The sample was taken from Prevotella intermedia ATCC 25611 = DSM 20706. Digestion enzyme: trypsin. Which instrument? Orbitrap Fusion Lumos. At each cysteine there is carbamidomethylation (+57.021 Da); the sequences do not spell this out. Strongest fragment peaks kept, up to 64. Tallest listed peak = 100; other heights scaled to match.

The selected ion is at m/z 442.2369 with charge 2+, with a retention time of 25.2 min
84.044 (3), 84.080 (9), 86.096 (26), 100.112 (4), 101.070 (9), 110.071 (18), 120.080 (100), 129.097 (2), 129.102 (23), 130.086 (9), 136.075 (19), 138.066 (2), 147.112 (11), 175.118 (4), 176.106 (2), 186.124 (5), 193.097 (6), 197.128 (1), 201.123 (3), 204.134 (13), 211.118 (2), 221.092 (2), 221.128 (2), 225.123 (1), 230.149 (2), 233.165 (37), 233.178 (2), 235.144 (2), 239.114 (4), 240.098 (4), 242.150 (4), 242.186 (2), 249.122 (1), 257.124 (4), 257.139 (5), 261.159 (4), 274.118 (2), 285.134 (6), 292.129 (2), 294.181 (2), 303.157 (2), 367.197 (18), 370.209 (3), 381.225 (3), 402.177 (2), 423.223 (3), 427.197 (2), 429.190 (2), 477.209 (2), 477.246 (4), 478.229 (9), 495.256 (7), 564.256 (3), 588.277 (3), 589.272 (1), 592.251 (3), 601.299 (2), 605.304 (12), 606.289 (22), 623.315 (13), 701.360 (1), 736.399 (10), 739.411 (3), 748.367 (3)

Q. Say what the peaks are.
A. y1 +K = 147.112, y2 +G = 204.134, y3 +Y = 367.197, y4 +Q = 495.256, y5 +Q = 623.315, y6 +L = 736.399, b2 +FL = 261.159, y1-H2O = 129.102, y1-NH3 = 130.086, y2-H2O = 186.124, y4-H2O = 477.246, y4-NH3 = 478.229, y5-NH3 = 606.289, a2 = 233.165, internal YG-CO = 193.097, internal YG = 221.092, internal LQ = 242.150, internal QQ = 257.124, internal QY = 292.129, internal LQQ = 370.209, internal QQYG = 477.209, immonium Q-NH3 = 84.044, immonium K-NH3 = 84.080, immonium L/I = 86.096, immonium Q = 101.070, immonium F = 120.080, immonium Y = 136.075

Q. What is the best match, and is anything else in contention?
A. FLQQYGK
Assignment confidence: almost certain
Looks chimeric with: HFSGYFK, charge 2, m/z 443.21; its peaks: b2 = 285.134, y2 = 294.181, b4 = 429.190, b5 = 592.251, y5 = 601.299, y6 = 748.367